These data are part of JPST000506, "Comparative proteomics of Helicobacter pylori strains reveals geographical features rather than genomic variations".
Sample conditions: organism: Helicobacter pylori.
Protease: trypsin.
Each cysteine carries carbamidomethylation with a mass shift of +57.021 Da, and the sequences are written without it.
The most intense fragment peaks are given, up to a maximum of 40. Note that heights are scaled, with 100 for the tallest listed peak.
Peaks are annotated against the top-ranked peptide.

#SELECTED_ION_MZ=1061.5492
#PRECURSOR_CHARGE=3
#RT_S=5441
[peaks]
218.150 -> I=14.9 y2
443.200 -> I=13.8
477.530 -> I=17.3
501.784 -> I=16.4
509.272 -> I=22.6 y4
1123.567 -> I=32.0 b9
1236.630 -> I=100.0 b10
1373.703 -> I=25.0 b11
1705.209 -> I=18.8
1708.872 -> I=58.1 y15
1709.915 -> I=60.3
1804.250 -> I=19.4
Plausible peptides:
1. DFSYRPPFIIHTPSQELANAYLLQYAK (prob. 60%)
Observed mass: 3181.626 Da